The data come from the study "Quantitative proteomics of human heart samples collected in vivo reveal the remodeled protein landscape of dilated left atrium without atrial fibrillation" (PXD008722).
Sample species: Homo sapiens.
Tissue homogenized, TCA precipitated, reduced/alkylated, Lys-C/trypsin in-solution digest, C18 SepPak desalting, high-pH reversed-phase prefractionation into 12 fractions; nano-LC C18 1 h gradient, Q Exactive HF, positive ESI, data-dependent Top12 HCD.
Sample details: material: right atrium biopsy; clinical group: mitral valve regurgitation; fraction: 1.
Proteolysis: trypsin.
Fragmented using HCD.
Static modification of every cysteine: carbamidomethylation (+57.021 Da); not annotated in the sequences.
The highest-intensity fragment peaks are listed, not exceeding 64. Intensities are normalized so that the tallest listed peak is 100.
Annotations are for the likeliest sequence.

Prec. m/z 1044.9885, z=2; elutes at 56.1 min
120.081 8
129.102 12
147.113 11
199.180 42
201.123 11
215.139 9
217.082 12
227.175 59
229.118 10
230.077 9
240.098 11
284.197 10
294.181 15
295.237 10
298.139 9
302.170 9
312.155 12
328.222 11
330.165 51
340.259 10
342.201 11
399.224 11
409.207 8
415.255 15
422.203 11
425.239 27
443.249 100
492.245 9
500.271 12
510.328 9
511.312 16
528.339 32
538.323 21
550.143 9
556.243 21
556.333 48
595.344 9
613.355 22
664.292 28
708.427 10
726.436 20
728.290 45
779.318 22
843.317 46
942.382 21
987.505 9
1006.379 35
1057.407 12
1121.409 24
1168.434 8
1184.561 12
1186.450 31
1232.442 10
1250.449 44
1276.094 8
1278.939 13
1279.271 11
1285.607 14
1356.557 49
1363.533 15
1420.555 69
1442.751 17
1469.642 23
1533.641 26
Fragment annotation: imm F at 120.081; y1-H2O at 129.102; y1 at 147.113; a2 at 199.180; internal DI-CO at 201.123; internal LT at 215.139; internal TD at 217.082; b2 at 227.175; internal DI at 229.118; internal ILG at 284.197; y2 at 294.181; internal LTD-H2O at 312.155; b3 at 328.222; internal LTD at 330.165; internal DIL at 342.201; internal DILG at 399.224; y3 at 409.207; a4 at 415.255; b4-H2O at 425.239; b4 at 443.249; y4-CH4SO at 492.245; a5 at 528.339; b5-H2O at 538.323; y4 at 556.243; b5 at 556.333; y6-CH4SO at 664.292; b7-H2O at 708.427; b7 at 726.436; y6 at 728.290; y7-CH4SO at 779.318; y7 at 843.317; y8-CH4SO at 942.382; y8 at 1006.379; y9-CH4SO at 1057.407; y9 at 1121.409; y10-CH4SO at 1186.450; y10-H2O at 1232.442; y10 at 1250.449; y12-CH4SO at 1356.557; y11 at 1363.533; y12 at 1420.555; y13-CH4SO at 1469.642; y13 at 1533.641
Shortlist: {"LLTDILGIEDYN[+0.9840]GDM[+15.9949]DFK": "99%"}
Molecular formula: C92H141N19O34S
Calculated mass: 2087.9609 Da
Error: +0.7 ppm
Explained intensity: 82%
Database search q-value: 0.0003
Neutral mass: 2087.962 Da
Residues whose order the peaks leave open: G13-D14